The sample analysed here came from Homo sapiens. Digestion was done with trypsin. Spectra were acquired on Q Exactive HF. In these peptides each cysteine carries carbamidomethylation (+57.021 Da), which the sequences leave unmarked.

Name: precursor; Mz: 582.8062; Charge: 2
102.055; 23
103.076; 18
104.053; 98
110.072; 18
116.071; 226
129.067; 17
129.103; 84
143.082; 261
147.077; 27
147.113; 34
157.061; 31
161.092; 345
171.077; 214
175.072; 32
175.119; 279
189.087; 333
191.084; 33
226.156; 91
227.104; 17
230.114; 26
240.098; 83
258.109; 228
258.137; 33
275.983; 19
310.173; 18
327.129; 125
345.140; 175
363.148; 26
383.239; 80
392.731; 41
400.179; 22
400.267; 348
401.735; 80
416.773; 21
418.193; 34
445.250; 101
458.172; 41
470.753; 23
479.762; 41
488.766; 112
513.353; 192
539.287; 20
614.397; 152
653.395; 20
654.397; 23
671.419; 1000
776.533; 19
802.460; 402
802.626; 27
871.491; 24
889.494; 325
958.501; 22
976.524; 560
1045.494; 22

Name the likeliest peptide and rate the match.
- STSSMGTLPKR - 99%

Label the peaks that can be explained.
175.119 y1, 400.267 y3, 513.353 y4, 614.397 y5, 671.419 y6, 802.460 y7, 401.735 y7++, 889.494 y8, 445.250 y8++, 976.524 y9, 488.766 y9++, 539.287 y10++, 189.087 b2, 363.148 b4, 383.239 y3-NH3, 654.397 y6-NH3, 392.731 y7-H2O++, 479.762 y9-H2O++, 171.077 b2-H2O, 258.109 b3-H2O, 345.140 b4-H2O, 161.092 a2, 147.077 int SS-CO, 157.061 int SS-H2O, 175.072 int SS, 226.156 int PK, 104.053 imm. M

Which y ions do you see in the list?
y1, y3, y4, y5, y6, y7, y8, y9 and y10.

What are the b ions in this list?
b2 and b4.